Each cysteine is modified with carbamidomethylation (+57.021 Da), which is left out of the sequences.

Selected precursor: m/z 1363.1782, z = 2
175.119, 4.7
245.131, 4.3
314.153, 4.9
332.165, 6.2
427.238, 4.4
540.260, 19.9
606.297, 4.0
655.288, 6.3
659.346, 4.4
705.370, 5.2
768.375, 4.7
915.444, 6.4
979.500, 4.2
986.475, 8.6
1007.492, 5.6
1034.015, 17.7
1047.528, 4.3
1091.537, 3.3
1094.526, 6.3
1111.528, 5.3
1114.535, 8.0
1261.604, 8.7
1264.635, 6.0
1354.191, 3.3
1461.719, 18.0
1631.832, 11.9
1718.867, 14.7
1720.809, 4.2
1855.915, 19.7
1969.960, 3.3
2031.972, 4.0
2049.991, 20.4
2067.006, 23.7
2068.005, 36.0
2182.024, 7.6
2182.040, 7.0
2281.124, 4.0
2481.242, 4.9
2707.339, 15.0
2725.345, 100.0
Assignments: {"y(1)": 175.119, "y(4)": 540.260, "y(5)": 655.288, "y(6)": 768.375, "y(7)": 915.444, "y(8)": 986.475, "y(9)": 1114.535, "y(10)": 1261.604, "y(12)": 1461.719, "y(14)": 1631.832, "y(15)": 1718.867, "y(16)": 1855.915, "y(17)": 1969.960, "y(18)": 2067.006, "y(18) 2+": 1034.015, "y(19)": 2182.040, "y(19) 2+": 1091.537, "y(20)": 2281.124, "y(22)": 2481.242, "b(2)": 245.131, "b(3)": 332.165, "b(6)": 659.346, "b(9)": 1007.492, "b(10)": 1094.526, "b(12)": 1264.635, "b(18) 2+": 979.500, "y(18)-NH3": 2049.991, "b(3)-H2O": 314.153, "b(4)-H2O": 427.238, "parent-H2O 2+": 1354.191, "parent": 2725.345, "internal PNHSGL": 606.297, "y(18) isotope": 2068.005}
Sequences that fit:
1) IMSLVDPNHSGLVTFQAFIDFMSR (0.99)
Modified residues: none
Theoretical neutral mass: 2724.3404 Da
Mass error: +0.5 ppm
Intensity explained: 90%
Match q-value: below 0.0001
Neutral mass: 2724.342 Da
Order taken from the database: I1-M2, G11-L12, V13-T14, F21-S23

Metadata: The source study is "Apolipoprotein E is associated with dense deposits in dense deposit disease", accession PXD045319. In terms of species, the sample is from Homo sapiens. Sample conditions: material: laser-microdissected glomeruli (FFPE kidney biopsy). Digest: trypsin.